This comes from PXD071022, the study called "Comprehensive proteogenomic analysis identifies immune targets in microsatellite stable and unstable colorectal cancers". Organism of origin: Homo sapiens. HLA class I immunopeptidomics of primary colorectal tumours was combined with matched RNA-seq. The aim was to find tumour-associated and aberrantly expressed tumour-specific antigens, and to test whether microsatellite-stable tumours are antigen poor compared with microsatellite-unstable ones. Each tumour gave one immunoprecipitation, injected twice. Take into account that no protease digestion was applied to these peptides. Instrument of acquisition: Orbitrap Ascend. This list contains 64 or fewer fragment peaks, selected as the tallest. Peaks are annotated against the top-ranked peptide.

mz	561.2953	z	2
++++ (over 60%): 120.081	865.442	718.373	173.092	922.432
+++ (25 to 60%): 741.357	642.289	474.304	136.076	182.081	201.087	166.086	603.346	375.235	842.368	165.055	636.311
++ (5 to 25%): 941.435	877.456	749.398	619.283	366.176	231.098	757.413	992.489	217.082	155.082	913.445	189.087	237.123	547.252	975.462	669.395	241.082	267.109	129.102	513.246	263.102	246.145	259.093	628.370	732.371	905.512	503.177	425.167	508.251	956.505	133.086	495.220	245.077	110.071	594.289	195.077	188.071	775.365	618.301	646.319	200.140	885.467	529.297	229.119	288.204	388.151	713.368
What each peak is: 120.081 (F immonium), 166.086 (y1), 189.087 (a2), 217.082 (b2), 237.123 (y2), 529.297 (b5), 628.370 (b6), 757.413 (b7), 885.467 (b8), 905.512 (y8), 956.505 (b9)
Sequence: SEAKLVEQAF, 0.99
Modifications: none
Theoretical neutral mass: 1120.5764 Da
Error: -0.3 ppm
Matched intensity: 18%
Bond coverage: 6 of 9
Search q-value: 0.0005
Species: Homo sapiens
Measured neutral mass: 1120.576 Da
Order taken from the database: S1-E2, A3-L5
Apparently also in the isolation window: AEFEVHEVY (2+), giving 182.081 (y1), 201.087 (b2), 547.252 (y4), 646.319 (y5), 775.365 (y6), 842.368 (b7), 922.432 (y7), 941.435 (b8)